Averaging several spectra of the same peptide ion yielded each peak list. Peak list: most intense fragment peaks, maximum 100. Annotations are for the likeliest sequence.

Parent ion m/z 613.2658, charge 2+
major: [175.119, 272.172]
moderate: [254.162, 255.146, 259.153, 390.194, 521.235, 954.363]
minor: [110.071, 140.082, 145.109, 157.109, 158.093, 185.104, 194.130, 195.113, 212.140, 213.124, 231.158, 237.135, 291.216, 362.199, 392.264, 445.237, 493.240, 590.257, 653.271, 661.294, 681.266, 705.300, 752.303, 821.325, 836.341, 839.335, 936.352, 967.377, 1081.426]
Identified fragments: y2 at 272.172 | y1 at 175.119 | b7 at 954.363 | b3 at 521.235 | y2-H2O at 254.162 | y2-NH3 at 255.146 | b2 at 390.194 | b1 at 259.153 | y1-NH3 at 158.093 | a3 at 493.240 | b4 at 681.266 | whole tag at 145.109 | y1-H2O at 157.109 | a4 at 653.271 | b5 at 752.303 | a2 at 362.199 | b7-H2O at 936.352 | b6 at 839.335 | b6-H2O at 821.325 | a1 at 231.158 | y6 at 705.300 | y7 at 836.341 | y8 at 967.377
Suggested sequence: (itraq4)-NMMC(cam)ASDPR, 0.99
Molecular formula: C44[13C]3H80N15[15N]O16S3 | Explained intensity: 84% | Bonds covered: 8 of 8 | Taxon: Plasmodium falciparum

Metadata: The sample was obtained from Plasmodium falciparum. Fragmentation: HCD.